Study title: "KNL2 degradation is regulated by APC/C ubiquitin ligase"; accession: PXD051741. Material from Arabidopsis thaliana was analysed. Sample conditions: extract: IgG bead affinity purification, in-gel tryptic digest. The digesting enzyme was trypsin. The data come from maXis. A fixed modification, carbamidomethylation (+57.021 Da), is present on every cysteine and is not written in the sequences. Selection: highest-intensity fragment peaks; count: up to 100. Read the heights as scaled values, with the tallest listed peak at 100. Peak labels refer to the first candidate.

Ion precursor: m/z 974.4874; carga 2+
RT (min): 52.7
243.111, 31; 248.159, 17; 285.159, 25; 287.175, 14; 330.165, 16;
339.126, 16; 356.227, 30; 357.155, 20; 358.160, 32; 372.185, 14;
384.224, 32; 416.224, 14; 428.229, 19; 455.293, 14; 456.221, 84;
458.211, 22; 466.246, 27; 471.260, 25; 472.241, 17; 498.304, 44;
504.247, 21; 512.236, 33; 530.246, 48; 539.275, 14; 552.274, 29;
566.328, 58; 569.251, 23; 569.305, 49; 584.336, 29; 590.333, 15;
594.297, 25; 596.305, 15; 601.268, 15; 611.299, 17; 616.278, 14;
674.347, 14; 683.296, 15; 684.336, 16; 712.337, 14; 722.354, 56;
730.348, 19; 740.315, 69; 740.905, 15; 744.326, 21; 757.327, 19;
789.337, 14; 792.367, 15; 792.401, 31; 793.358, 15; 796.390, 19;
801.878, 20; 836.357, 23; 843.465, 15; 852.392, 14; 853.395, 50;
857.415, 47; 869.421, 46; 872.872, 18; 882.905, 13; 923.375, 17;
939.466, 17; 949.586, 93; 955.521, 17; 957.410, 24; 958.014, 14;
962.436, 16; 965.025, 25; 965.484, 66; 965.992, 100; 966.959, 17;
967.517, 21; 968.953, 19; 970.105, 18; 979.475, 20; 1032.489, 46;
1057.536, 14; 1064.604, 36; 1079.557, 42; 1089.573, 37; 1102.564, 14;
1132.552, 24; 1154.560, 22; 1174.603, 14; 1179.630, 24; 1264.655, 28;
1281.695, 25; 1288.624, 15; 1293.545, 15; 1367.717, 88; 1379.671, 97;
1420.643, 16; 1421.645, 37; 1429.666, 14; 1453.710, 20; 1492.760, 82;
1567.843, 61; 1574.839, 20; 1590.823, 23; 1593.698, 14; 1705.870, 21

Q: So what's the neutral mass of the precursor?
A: Evaluating 2 × (m/z − 1.00728) gives 1946.960 Da.

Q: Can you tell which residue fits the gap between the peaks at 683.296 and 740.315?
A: Subtraction gives 57.019, which matches the residue mass of glycine (G) (57.021).

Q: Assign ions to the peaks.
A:
569.251 → y4
683.296 → y5
740.315 → y6
853.395 → y7
1079.557 → y9
1264.655 → y11
1379.671 → y12
1492.760 → y13
1705.870 → y15
243.111 → b2
357.155 → b3
456.221 → b4
569.305 → b5
684.336 → b6
869.421 → b8
836.357 → y7-NH3
552.274 → b5-NH3
852.392 → b8-NH3
428.229 → a4
965.484 → precursor-H2O²⁺
965.992 → precursor-NH3²⁺
285.159 → internal LGN

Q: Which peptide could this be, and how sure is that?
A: NQNVLN[+0.9840]GQLLLGNCYAR (99%)

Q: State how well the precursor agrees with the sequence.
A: The deviation from the calculated m/z of 974.4889 is -1.5 ppm.

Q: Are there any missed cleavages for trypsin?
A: The peptide contains none.

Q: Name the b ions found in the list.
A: b2, b3, b4, b5, b6 and b8.